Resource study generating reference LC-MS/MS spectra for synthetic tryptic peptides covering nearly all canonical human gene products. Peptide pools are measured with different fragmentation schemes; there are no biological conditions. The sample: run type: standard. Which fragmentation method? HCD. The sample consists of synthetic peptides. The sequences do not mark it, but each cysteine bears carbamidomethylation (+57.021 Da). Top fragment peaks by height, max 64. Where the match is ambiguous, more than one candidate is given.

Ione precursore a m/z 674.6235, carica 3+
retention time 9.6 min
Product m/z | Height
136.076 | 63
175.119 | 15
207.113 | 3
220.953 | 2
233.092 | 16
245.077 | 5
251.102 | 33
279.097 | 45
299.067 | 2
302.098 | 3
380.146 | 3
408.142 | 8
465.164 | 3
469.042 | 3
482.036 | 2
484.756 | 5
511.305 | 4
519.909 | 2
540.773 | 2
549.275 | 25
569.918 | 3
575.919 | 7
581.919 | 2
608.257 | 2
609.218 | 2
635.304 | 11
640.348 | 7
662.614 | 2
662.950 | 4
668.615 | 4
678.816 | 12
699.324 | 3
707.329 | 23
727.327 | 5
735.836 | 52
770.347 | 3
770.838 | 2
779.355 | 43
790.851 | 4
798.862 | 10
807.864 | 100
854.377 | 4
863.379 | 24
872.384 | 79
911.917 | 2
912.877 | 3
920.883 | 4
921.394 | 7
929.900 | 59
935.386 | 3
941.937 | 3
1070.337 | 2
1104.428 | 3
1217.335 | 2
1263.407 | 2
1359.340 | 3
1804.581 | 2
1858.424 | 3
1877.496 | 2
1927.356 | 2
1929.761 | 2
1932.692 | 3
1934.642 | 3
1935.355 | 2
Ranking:
- YDEGSGGSGDEGRDEAHKR, 99%
Molecular formula: C79H120N28O35
Observed mass: 2020.849 Da
Peaks accounted for:
y1 +R: 175.119
y4 +AHK: 511.305
y5 +E: 640.348
y8^2+ +GRD: 484.756
y9^2+ +E: 549.275
y11^2+ +GD: 635.304
y12^2+ +S: 678.816
y13^2+ +G: 707.329
y14^2+ +G: 735.836
y15^2+ +S: 779.355
y16^2+ +G: 807.864
y17^2+ +E: 872.384
y18^2+ +D: 929.900
b2 +YD: 279.097
b3 +E: 408.142
b4 +G: 465.164
b6 +SG: 609.218
y14-NH3^2+: 727.327
y15-H2O^2+: 770.347
y15-NH3^2+: 770.838
y16-H2O^2+: 798.862
y17-H2O^2+: 863.379
y18-H2O^2+: 920.883
y18-NH3^2+: 921.394
a2: 251.102
a3: 380.146
prec-H2O^3+: 668.615
internal DE: 245.077
internal DEG: 302.098
imm Y: 136.076